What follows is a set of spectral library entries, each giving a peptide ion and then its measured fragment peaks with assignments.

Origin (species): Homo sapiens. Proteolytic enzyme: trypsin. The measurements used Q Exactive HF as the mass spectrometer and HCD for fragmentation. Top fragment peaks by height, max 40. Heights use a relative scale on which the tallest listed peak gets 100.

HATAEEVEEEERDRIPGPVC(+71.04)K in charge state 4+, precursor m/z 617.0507
[
173.092 15 = int. AT
175.119 20
181.109 36 = a2
209.104 100 = b2
282.643 12
321.160 30 = y2
355.236 12
356.237 20
357.244 21
533.602 15 = y13+++
564.278 40
565.274 12
608.291 14
612.545 39 = precursor-H2O++++
612.795 55 = precursor-NH3++++
637.303 16
639.271 17 = b6
671.358 18 = y6
693.319 13
700.360 13
706.352 16
715.679 23 = b19+++
719.347 18 = y18+++
720.010 12
747.356 20
753.031 66 = y19+++
765.359 13
776.709 31 = y20+++
780.030 14
864.419 17 = y14++
913.958 16 = y15++
954.976 20
968.965 13
969.477 19 = y16-H2O++
975.520 19
978.469 19 = y16++
993.511 25
1004.489 15
1042.989 37 = y17++
1078.524 25 = y18++
]
Confidence: 99%

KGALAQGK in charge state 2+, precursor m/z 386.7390
[
70.066 12
72.081 7
84.081 100 = immonium K-NH3
86.097 48 = immonium L/I
96.081 3
129.103 26 = y1-H2O
130.086 9 = y1-NH3
141.102 76
147.113 15 = y1
155.118 5
158.092 3
171.113 5
175.119 29
186.124 35 = b2
195.113 4
205.461 3
212.139 3 = b5-H2O++
239.151 3 = b3-H2O
240.134 8 = b3-NH3
257.161 6 = b3
260.197 7
274.918 3
287.136 4
301.129 5
304.162 3
322.667 4
349.715 4
355.714 43
364.228 5
378.226 9 = precursor-NH3++
403.231 16 = y4
486.269 3
514.264 15
516.316 52 = y5
587.351 89 = y6
599.355 7
603.309 3
627.344 4 = y7-NH3
644.327 4
660.333 12
]
Confidence: 90%
Not ruled out: GKALAQGK - 5%